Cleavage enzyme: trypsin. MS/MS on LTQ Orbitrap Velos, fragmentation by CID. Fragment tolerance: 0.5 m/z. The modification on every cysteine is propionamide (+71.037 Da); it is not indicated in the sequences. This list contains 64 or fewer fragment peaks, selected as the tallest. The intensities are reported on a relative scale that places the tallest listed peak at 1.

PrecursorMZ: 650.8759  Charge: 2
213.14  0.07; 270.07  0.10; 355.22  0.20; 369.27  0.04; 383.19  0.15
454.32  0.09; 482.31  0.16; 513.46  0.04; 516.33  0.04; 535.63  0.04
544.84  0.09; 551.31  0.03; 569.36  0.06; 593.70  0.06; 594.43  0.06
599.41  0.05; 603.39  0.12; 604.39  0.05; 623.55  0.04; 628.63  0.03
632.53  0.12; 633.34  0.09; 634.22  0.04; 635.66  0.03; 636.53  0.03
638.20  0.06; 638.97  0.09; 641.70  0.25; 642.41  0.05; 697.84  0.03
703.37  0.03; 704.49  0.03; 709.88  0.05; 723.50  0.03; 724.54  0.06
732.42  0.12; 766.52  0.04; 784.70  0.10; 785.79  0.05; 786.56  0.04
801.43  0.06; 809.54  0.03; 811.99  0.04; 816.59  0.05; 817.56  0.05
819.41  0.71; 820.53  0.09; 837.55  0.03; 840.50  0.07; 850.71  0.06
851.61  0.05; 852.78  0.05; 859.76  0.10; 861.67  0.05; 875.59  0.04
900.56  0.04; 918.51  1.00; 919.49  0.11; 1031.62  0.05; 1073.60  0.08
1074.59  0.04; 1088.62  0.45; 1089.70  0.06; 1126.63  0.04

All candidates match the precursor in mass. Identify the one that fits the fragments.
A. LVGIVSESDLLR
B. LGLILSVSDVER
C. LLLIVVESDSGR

Best fit: A
Series b and y, matched ions: 17 for A, 3 for B and 3 for C.

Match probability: 99%
Peak identities:
y4 516.33
y5 603.39
y6 732.42
y7 819.41
y8 918.51
y9 1031.62
y10 1088.62
y10 2+ 544.84
y11 2+ 594.43
b2 213.14
b3 270.07
b4 383.19
b5 482.31
b6 569.36
b11 1126.63
y7-H2O 801.43
b6-H2O 551.31
a4 355.22
a5 454.32
prec-H2O 2+ 641.70
y5 isotope 604.39
y7 isotope 820.53
y8 isotope 919.49
y10 isotope 1089.70